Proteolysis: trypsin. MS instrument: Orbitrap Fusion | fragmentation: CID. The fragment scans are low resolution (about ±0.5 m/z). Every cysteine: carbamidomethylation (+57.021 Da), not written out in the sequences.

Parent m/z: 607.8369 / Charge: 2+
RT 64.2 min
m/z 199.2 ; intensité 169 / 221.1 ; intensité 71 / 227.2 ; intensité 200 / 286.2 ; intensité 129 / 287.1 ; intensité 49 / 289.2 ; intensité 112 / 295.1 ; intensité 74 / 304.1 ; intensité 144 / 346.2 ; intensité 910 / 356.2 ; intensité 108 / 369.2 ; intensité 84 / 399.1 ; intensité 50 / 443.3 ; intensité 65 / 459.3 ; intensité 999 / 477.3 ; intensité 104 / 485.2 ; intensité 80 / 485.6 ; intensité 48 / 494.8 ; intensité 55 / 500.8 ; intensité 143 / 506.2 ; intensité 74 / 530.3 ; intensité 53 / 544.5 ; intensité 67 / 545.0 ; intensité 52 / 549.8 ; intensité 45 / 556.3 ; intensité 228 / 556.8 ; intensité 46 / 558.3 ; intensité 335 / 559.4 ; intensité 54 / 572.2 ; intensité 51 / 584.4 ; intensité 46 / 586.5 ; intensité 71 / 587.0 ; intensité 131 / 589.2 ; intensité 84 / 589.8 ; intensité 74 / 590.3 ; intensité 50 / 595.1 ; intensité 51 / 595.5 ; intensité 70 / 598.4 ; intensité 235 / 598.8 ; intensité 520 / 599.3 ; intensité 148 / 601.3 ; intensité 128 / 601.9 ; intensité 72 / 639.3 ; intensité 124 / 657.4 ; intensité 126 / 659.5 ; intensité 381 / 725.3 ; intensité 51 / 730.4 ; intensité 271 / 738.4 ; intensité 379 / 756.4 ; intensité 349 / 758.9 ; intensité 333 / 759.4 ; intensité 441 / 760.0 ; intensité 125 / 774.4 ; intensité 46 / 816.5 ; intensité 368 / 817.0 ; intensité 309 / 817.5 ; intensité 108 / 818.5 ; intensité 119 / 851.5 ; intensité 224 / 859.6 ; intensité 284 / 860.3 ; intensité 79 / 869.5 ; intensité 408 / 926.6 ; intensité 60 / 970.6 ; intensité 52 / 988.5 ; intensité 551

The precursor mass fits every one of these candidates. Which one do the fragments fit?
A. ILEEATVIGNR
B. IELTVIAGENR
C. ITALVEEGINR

A

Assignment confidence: secure
Matched peaks: [(459.3, "y4"), (346.2, "y3"), (988.5, "y9"), (598.8, "parent-H2O²⁺"), (869.5, "b8"), (659.5, "y6"), (738.4, "b7-H2O"), (756.4, "b7"), (558.3, "y5"), (859.6, "y8"), (730.4, "y7"), (556.3, "b5"), (851.5, "b8-H2O"), (227.2, "b2"), (199.2, "a2"), (657.4, "b6"), (639.3, "b6-H2O"), (289.2, "y2"), (356.2, "b3"), (485.2, "b4"), (926.6, "b9"), (494.8, "y9²⁺"), (559.4, "y5 iso1"), (970.6, "y9-H2O")]